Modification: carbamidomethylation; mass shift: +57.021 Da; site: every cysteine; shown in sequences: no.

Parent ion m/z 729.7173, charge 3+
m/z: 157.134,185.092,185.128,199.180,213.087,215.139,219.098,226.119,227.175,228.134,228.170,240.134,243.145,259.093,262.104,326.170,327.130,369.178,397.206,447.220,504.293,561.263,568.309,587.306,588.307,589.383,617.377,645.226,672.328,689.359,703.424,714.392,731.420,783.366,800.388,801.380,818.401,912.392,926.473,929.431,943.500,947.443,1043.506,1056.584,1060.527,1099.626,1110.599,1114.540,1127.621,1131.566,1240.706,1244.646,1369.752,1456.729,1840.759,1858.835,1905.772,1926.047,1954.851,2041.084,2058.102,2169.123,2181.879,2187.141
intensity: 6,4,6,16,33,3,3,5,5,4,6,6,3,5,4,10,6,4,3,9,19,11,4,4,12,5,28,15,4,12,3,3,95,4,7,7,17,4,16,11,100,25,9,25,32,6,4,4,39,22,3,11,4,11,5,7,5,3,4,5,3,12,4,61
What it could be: {"RLAYINPDLALEEKNKGNE": "99%"}
Molecular formula: C95H155N27O32; Precursor error: -1.4 ppm; Matched intensity: 84%; Bonds covered: 12 of 18; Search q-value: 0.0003; Source protein: Stress-induced-phosphoprotein 1 (STIP1, P31948); Location: 351-369; Protein's organism: Homo sapiens; Measured neutral mass: 2186.130 Da
Assigned peaks: {"y(2)": 262.10, "y(4)": 447.22, "y(5)": 561.26, "y(6)": 689.36, "y(7)": 818.40, "y(8)": 947.44, "y(9)": 1060.53, "y(10)": 1131.57, "y(11)": 1244.65, "y(13)": 1456.73, "b(4)": 504.29, "b(5)": 617.38, "b(6)": 731.42, "b(8)": 943.50, "b(9)": 1056.58, "b(10)": 1127.62, "b(11)": 1240.71, "b(12)": 1369.75, "b(17)": 1926.05, "y(6)-17": 672.33, "y(7)-18": 800.39, "y(7)-17": 801.38, "y(8)-18": 929.43, "y(9)-17": 1043.51, "y(10)-17": 1114.54, "b(6)-17": 714.39, "b(8)-17": 926.47, "b(10)-17": 1110.60, "a(5)": 589.38, "a(6)": 703.42, "a(10)": 1099.63, "precursor": 2187.14, "LA-28 internal": 157.13, "PD-28 internal": 185.09, "LA internal": 185.13, "PD internal": 213.09, "IN internal": 228.13, "KN internal": 243.15, "EE internal": 259.09, "PDL internal": 326.17, "NPD internal": 327.13, "PDLA internal": 397.21}

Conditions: Derived from Homo sapiens. Sample details: strain: HEK 293T cells (expression host); material: purified recombinant Sgk3 protein; extract: GluC digest. The protein sample was treated with Glu-C for digestion. What were the spectra measured on? Q Exactive. The software merged each recognised isotope cluster into one peak at charge 1.